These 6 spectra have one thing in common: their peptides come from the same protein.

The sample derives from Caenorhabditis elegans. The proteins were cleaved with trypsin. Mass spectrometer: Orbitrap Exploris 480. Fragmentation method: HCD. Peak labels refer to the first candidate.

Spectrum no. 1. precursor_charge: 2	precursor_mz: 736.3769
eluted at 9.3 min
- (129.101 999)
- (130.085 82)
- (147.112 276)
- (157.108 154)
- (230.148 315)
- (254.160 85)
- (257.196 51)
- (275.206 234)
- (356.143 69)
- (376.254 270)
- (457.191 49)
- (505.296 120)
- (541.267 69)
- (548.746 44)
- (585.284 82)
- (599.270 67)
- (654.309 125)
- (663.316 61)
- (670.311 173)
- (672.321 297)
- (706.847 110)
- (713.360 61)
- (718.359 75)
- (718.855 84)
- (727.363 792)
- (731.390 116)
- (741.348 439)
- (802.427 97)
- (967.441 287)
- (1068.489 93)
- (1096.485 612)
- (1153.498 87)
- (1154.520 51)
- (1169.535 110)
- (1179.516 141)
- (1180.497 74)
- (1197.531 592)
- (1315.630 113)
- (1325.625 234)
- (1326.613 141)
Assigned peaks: 129.10: y1-18 | 130.09: y1-17 | 147.11: y1 | 230.15: int(TK) | 254.16: b2 | 257.20: y2-18 | 275.21: y2 | 356.14: int(PEE) | 376.25: y3 | 457.19: int(PEET) | 505.30: y4 | 541.27: b5 | 548.75: b10(2+) | 585.28: int(PEETK) | 599.27: b11(2+) | 654.31: b12-18(2+) | 663.32: b12(2+) | 670.31: b6 | 727.36: precursor-18(2+) | 731.39: y6 | 741.35: b7 | 802.43: y7 | 967.44: b9 | 1068.49: a10 | 1096.49: b10 | 1169.54: a11 | 1179.52: b11-18 | 1180.50: b11-17 | 1197.53: b11 | 1315.63: y12 | 1325.63: b12
Candidate sequences:
#1 RPASEEAPEETKK (0.90)

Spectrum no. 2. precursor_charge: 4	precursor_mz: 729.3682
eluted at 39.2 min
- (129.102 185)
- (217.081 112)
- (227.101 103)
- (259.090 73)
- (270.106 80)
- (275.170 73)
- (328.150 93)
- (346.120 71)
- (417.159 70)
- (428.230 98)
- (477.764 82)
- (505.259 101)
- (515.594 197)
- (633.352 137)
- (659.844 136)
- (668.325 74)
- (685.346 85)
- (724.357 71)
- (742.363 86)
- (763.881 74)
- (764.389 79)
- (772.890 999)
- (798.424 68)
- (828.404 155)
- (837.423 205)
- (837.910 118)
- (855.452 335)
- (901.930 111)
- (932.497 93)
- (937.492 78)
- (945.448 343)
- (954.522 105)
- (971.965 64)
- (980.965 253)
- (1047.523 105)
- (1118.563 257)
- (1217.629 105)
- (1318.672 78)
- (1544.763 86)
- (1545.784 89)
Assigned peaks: 129.10: y1-18 | 217.08: int(SE) | 227.10: int(EP) | 259.09: int(EE) | 275.17: y2 | 328.15: int(PET) | 346.12: int(SEE) | 417.16: int(ASEE) | 428.23: b8(2+) | 477.76: b9(2+) | 505.26: y4 | 515.59: y14(3+) | 633.35: y5 | 659.84: y12(2+) | 668.33: b6-17 | 685.35: b6 | 724.36: y13(2+) | 763.88: y14-18(2+) | 764.39: y14-18(2+) 13C | 772.89: y14(2+) | 798.42: b7 | 828.40: y15-18(2+) | 855.45: b8 | 901.93: y16(2+) | 932.50: y8 | 937.49: b9-17 | 945.45: y17(2+) | 954.52: b9 | 971.97: y18-18(2+) | 980.97: y18(2+) | 1047.52: y9 | 1118.56: y10 | 1217.63: y11 | 1318.67: y12 | 1544.76: y14
Candidate sequences:
#1 QKVEEALGVASEEPETVADEAVKTEQK (0.99)

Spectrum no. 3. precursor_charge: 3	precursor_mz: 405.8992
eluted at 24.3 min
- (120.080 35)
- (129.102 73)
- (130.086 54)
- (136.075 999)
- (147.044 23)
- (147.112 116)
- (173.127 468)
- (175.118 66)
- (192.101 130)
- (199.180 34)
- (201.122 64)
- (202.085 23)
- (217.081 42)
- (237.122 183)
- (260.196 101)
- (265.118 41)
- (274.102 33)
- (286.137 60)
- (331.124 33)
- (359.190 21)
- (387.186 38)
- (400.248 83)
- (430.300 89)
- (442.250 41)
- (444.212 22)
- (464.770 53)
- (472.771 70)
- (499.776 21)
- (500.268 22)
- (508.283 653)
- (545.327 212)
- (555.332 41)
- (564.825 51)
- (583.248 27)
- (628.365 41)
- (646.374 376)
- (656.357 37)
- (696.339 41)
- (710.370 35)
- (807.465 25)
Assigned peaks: 173.13: a2 | 175.12: y1 | 201.12: b2 | 331.12: int(SEN) | 400.25: y7(2+) | 442.25: y4-17 | 464.77: y8(2+) | 508.28: y9(2+) | 555.33: y5-17 | 564.83: y10(2+)
Candidate sequences:
#1 SLSENIIAGRR (0.99)

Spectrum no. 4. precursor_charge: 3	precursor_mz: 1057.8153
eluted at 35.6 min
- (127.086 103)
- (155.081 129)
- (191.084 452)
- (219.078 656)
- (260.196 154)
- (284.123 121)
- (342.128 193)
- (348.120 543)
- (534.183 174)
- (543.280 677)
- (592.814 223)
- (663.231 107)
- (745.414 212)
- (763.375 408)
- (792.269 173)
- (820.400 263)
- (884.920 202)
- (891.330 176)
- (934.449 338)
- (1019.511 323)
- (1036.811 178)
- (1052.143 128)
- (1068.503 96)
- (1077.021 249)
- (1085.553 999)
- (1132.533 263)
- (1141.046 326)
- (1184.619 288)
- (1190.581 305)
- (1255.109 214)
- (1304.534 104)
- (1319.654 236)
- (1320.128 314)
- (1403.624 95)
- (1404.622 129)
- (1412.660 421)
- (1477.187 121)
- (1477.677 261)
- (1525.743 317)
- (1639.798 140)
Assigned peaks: 155.08: b2-64 | 191.08: a2 | 219.08: b2 | 260.20: y2 | 284.12: b3-64 | 342.13: int(PED) | 348.12: b3 | 534.18: b5 | 543.28: y9(2+) | 592.81: y10(2+) | 663.23: b6 | 745.41: y6 | 763.38: y13(2+) | 792.27: b7 | 820.40: y14(2+) | 884.92: y15(2+) | 891.33: b8 | 934.45: y16(2+) | 1019.51: y18(2+) | 1052.14: precursor-17(3+) | 1068.50: y19-17(2+) | 1077.02: y19(2+) | 1085.55: y9 | 1132.53: y20-17(2+) | 1141.05: y20(2+) | 1184.62: y10 | 1190.58: y21(2+) | 1255.11: y22(2+) | 1304.53: b12 | 1412.66: y25(2+) | 1477.19: y26(2+) | 1477.68: y26(2+) 13C | 1525.74: y13 | 1639.80: y14
Candidate sequences:
#1 M(+15.99)AEGEEEVQDGIVENPEDVPQDERAEIK (0.99)

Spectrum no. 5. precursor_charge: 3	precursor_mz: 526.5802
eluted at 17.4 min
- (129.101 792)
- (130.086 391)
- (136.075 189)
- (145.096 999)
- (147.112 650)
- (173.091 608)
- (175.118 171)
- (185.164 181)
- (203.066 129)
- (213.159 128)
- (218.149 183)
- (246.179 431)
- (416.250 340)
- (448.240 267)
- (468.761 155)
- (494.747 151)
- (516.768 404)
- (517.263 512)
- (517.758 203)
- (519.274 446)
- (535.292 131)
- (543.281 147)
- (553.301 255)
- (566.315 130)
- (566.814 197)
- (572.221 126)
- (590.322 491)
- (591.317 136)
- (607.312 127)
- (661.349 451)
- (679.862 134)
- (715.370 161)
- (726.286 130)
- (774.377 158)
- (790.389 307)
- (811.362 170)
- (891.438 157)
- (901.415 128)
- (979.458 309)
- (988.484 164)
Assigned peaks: 129.10: y1-18 | 130.09: y1-17 | 145.10: a2 | 147.11: y1 | 173.09: b2 | 203.07: int(SD) | 246.18: y2 | 448.24: y4 | 494.75: y10(2+) | 519.27: y5 | 572.22: b6-18 | 661.35: y7 | 790.39: y8 | 891.44: y9 | 988.48: y10
Candidate sequences:
#1 TASENSPTEAAASDVK (0.99)

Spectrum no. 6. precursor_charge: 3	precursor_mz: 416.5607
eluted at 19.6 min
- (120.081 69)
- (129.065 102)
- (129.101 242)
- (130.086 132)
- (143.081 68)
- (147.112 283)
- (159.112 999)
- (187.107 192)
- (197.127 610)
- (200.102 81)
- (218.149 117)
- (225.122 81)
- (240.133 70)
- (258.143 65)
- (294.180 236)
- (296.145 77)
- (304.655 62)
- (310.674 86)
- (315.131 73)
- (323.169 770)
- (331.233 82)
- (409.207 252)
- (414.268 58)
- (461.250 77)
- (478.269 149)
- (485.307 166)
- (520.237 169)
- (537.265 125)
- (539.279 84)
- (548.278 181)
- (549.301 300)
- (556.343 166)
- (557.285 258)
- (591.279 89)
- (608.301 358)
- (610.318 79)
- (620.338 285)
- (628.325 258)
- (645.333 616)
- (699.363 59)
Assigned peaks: 129.10: y1-18 | 130.09: y1-17 | 147.11: y1 | 200.10: int(GAA) | 218.15: y2 | 240.13: b2-18 | 258.14: b2 | 310.67: y6(2+) | 331.23: y3 | 414.27: y4-64 | 478.27: y4 | 485.31: y5-64 | 539.28: b5-18 | 549.30: y5 | 556.34: y6-64 | 557.29: b5 | 610.32: b6-18 | 620.34: y6 | 628.33: b6 | 699.36: b7
Candidate sequences:
#1 KELEGAAAM(+15.99)LAK (0.99)

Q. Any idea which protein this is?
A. Tetratricopeptide SHNi-TPR domain-containing protein (nasp-2, O17687).

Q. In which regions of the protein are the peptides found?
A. TASENSPTEAAASDVK (52-67), SLSENIIAGRR (136-146), MAEGEEEVQDGIVENPEDVPQDERAEIK (210-237), QKVEEALGVASEEPETVADEAVKTEQK (238-264), KELEGAAAMLAK (510-521), RPASEEAPEETKK (541-553).

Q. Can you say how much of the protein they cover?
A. Coverage by residue: 107 of 582 (18%).